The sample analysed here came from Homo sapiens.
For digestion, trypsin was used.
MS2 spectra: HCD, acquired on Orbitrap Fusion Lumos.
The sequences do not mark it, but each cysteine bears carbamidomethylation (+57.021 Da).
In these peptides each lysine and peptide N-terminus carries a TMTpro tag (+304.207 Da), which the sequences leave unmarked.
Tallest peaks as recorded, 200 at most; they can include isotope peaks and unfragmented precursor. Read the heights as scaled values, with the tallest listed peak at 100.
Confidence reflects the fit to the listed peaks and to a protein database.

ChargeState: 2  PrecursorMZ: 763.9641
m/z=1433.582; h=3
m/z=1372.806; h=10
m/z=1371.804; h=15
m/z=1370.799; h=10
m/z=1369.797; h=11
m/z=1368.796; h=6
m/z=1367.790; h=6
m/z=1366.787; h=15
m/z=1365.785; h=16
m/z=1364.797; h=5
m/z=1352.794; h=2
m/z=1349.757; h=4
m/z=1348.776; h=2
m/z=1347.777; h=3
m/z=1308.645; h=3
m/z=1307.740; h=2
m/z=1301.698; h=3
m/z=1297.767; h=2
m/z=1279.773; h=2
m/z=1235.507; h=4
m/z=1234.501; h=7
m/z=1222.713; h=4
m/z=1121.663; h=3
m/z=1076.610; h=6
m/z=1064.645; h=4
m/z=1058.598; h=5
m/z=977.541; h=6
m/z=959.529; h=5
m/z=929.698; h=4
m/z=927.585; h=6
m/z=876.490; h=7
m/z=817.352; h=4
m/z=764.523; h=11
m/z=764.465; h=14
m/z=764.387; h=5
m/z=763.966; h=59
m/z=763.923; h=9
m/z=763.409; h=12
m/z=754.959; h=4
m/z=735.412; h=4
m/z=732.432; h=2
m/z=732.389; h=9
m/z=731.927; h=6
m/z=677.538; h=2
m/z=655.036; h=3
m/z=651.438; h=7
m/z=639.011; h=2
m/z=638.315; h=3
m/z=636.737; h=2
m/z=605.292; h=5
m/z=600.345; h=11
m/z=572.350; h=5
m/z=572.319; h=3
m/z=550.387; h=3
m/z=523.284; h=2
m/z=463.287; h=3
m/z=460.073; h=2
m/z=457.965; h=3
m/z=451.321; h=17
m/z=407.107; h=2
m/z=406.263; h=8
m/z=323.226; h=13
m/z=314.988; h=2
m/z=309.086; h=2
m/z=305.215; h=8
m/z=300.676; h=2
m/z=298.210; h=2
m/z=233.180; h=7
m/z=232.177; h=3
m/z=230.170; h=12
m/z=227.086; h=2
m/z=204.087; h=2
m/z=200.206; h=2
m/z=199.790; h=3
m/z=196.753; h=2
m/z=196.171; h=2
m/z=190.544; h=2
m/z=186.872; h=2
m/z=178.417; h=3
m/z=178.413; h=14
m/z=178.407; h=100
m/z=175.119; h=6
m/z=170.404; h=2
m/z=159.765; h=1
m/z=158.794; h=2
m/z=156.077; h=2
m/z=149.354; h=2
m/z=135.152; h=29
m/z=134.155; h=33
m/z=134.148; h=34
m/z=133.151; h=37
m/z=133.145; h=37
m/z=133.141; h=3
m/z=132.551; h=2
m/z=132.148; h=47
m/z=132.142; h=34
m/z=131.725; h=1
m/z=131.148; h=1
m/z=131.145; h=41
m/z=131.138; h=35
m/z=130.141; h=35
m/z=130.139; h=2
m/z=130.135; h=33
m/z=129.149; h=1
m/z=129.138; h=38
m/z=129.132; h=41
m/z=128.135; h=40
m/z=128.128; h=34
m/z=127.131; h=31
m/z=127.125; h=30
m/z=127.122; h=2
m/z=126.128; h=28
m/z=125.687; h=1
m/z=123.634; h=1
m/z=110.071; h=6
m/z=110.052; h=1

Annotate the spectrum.
110.07 [immonium H] | 126.13 [reporter] | 127.12 [reporter] | 127.13 [reporter] | 127.13 [reporter] | 128.13 [reporter] | 128.14 [reporter] | 129.13 [reporter] | 129.14 [reporter] | 130.14 [reporter] | 130.14 [reporter] | 130.14 [reporter] | 131.14 [reporter] | 131.15 [reporter] | 131.15 [reporter] | 132.14 [reporter] | 132.15 [reporter] | 133.14 [reporter] | 133.15 [reporter] | 133.15 [reporter] | 134.15 [reporter] | 134.16 [reporter] | 135.15 [reporter] | 305.22 [cleaved tag] | 406.26 [b1] | 451.32 [y1] | 463.29 [b2] | 550.39 [y2] | 572.35 [a3] | 600.35 [b3] | 651.44 [y3] | 754.96 [p-H2O++] | 763.97 [p++] | 764.47 [p++ M+1] | 876.49 [b5] | 927.59 [y5] | 959.53 [b6-H2O] | 977.54 [b6] | 1058.60 [b7-H2O] | 1064.65 [y6] | 1076.61 [b7] | 1121.66 [y7]

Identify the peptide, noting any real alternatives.
TGHYLTVK
P(correct): 99%

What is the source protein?
ATP-dependent RNA helicase DHX15 (DHX15, O43143), residues 707 to 714.

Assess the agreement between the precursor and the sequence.
From the calculated m/z, 763.9630, an error of +1.5 ppm follows.

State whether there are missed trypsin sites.
None were missed.

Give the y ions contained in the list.
y1, y2, y3, y5, y6 and y7.